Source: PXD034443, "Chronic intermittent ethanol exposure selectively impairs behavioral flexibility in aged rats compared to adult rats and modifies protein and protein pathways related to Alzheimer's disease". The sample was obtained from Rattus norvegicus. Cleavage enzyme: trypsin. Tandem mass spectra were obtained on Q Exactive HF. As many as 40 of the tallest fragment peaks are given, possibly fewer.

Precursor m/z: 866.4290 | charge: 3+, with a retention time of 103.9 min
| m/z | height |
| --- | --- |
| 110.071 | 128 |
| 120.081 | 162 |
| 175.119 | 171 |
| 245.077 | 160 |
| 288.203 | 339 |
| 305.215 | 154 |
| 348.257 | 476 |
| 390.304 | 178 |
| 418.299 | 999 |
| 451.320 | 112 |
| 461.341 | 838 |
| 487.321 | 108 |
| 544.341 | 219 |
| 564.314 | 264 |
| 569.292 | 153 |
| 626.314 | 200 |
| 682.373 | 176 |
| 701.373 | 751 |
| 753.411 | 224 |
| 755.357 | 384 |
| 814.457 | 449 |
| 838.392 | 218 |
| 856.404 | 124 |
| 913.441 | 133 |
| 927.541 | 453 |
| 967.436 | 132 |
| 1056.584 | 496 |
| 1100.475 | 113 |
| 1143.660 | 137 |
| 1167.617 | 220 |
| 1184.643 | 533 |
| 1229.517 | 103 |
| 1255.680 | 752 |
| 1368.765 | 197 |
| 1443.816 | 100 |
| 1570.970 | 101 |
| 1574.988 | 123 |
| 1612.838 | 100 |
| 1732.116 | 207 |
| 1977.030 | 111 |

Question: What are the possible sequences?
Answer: (tmtpro)-LC(triox)GETEDELAQELIHFELR (highly likely)

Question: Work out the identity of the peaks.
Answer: immonium H at 110.071, immonium F at 120.081, y1 at 175.119, int ED at 245.077, y2 at 288.203, cleaved tag at 305.215, a1 at 390.304, b1 at 418.299, y4 at 564.314, b2 at 569.292, b3 at 626.314, y5 at 701.373, b4 at 755.357, y6 at 814.457, b5-H2O at 838.392, b5 at 856.404, y7 at 927.541, b6-H2O at 967.436, y8 at 1056.584, b7 at 1100.475, y9-NH3 at 1167.617, y9 at 1184.643, b8 at 1229.517, y10 at 1255.680, y11 at 1368.765, y13 at 1612.838

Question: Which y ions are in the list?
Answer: y1, y2, y4, y5, y6, y7, y8, y9, y10, y11 and y13.

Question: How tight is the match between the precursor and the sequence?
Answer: That is an error of 0.0 ppm, since the calculated m/z is 866.4290.